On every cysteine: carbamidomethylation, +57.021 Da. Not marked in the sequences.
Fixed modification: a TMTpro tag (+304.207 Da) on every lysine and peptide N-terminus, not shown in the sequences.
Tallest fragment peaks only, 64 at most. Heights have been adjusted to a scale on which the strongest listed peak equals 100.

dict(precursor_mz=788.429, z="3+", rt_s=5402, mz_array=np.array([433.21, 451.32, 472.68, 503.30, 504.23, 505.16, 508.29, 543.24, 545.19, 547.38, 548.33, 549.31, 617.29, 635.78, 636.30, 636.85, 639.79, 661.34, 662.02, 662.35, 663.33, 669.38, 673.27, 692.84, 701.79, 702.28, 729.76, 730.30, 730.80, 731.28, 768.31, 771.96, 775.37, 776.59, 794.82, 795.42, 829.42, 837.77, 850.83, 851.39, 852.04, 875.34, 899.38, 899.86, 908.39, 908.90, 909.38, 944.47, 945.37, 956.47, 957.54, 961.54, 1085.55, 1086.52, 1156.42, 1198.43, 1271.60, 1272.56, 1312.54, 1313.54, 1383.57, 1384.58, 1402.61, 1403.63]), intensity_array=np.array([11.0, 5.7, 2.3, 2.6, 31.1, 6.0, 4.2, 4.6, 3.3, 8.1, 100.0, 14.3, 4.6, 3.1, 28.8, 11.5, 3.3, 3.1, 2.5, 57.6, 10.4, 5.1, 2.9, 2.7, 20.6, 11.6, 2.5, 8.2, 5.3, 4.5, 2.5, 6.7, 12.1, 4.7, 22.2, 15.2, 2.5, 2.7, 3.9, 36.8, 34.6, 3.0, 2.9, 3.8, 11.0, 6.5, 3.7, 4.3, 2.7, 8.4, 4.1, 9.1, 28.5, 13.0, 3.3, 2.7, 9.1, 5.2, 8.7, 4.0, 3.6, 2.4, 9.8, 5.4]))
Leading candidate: QAPGQGLEWMGEINPK (prob. 0.99)
Modified residues: only the fixed ones; Molecular formula: C93[13C]14H169N23[15N]4O30S; Share of listed intensity explained: 72%; Bond coverage: 11 of 15; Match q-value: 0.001; Measured neutral mass: 2362.265 Da
Annotated peaks: 548.33 (y2) | 662.35 (y3) | 851.39 (b13(2+)) | 504.23 (b2) | 636.30 (b9(2+)) | 1085.55 (b8) | 794.82 (b12(2+)) | 701.79 (b10(2+)) | 549.31 (y2 isotope) | 1086.52 (b8 isotope) | 775.37 (y4) | 908.39 (b14(2+)) | 433.21 (b1) | 663.33 (y3 isotope) | 1402.61 (b10) | 961.54 (y6) | 1271.60 (b9) | 956.47 (b7) | 730.30 (b11(2+)) | 505.16 (b2 isotope) | 451.32 (y1) | 1403.63 (b10 isotope) | 1272.56 (b9 isotope) | 543.24 (b8(2+)) | 944.47 (y6-NH3) | 957.54 (b7 isotope) | 639.79 (y8(2+)) | 899.38 (b14-H2O(2+)) | 692.84 (b10-H2O(2+)) | 945.37 (y6-NH3 isotope) | 768.31 (b5-H2O)

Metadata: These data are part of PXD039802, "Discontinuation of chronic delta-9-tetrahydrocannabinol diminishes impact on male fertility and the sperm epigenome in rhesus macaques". Sampled organism(s): Macaca mulatta. Recorded for this sample: run type: fraction series; material: seminal fluid; mixed conditions: pre-THC, moderate THC, heavy THC and post-discontinuation samples plus pooled reference. The protein sample was treated with trypsin for digestion. The mass spectrometer was Orbitrap Fusion. Fragments were measured at unit resolution, so match them within 0.5 m/z.